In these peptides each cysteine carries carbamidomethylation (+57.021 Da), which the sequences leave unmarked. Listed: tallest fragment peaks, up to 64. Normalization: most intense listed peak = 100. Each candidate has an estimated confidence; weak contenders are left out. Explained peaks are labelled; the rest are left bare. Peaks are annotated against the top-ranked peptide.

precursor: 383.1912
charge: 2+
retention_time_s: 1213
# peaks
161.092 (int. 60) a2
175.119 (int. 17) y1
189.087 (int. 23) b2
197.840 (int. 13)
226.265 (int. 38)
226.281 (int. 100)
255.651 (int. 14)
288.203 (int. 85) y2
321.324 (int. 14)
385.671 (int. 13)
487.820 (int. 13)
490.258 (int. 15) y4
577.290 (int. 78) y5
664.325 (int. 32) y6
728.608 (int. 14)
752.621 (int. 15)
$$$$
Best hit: TSSSDLR
Chance of being right: 99%
Elemental formula: C29H52N10O14
Calculated mass: 764.3664 Da
Precursor error: +1.8 ppm
Share of listed intensity explained: 57%
Cleavages seen: 5 of 6
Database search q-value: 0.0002
Precursor neutral mass: 764.368 Da
Order taken from the database: S4-D5

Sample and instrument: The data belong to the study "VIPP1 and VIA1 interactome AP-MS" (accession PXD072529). The study covers Synechocystis sp. PCC 6803 and Chlamydomonas reinhardtii. The protease used was trypsin. The method of fragmentation was HCD.